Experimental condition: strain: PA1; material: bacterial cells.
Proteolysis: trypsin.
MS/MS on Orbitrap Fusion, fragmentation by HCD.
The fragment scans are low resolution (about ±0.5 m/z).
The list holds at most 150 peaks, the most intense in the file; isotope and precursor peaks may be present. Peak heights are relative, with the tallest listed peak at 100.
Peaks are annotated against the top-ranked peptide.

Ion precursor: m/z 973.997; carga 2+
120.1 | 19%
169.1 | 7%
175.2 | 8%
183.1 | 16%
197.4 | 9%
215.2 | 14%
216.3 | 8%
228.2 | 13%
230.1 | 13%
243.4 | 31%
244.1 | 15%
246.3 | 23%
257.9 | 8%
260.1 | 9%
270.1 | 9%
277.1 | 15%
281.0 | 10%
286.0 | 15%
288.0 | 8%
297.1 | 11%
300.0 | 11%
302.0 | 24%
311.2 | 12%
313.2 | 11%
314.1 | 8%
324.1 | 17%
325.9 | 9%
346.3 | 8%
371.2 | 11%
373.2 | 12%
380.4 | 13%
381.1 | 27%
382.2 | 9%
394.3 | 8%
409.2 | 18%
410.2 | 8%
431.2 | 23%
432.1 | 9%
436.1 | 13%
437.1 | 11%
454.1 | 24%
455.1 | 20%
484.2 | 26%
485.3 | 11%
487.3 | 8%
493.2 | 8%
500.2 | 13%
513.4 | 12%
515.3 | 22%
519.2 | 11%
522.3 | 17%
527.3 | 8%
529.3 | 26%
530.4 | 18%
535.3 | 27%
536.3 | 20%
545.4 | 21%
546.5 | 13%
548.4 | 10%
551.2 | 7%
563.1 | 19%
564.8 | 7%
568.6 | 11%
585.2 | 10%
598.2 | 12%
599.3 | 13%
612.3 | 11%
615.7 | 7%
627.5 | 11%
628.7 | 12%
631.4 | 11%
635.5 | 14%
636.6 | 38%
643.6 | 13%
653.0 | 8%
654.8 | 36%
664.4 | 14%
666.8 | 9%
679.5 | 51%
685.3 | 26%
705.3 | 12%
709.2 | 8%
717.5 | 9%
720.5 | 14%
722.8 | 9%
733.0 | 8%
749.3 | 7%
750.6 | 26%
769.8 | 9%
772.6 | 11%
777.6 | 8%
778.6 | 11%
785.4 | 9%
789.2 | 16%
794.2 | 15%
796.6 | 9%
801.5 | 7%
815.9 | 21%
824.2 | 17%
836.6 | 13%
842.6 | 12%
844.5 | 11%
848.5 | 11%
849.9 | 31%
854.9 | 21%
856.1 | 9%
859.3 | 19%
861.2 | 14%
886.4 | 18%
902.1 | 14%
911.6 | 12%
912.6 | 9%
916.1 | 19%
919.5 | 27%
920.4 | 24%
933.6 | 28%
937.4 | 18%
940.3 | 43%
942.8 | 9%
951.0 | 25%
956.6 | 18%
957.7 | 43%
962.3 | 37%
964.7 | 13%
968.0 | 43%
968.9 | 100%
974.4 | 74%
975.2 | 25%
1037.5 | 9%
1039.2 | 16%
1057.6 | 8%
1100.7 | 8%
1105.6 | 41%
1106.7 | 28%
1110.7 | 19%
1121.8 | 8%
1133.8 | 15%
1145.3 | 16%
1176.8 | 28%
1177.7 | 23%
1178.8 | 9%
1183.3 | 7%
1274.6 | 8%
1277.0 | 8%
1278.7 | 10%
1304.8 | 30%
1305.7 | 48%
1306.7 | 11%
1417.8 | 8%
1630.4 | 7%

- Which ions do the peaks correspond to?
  [(175.2, "y(1)"), (215.2, "a(2)"), (243.4, "b(2)"), (246.3, "y(2)"), (530.4, "b(5)"), (535.3, "y(5)"), (643.6, "b(6)"), (653.0, "y(12)++"), (664.4, "y(6)"), (777.6, "y(7)"), (842.6, "b(8)"), (848.5, "y(8)"), (919.5, "y(9)"), (1105.6, "y(10)"), (1106.7, "y(10) isotope"), (1176.8, "y(11)"), (1177.7, "y(11) isotope"), (1304.8, "y(12)"), (1417.8, "y(13)")]

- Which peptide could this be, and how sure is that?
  {"EIVGMIQAWAALESMAAR": 0.99}

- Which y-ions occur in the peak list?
  y1, y2, y5, y6, y7, y8, y9, y10, y11, y12 and y13.

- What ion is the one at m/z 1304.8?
  m/z 1304.8 is due to y(12), that is, the last 12 residues (QAWAALESMAAR), charge 1+.

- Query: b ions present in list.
  b2, b5, b6 and b8.

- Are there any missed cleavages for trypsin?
  Missed cleavages: none.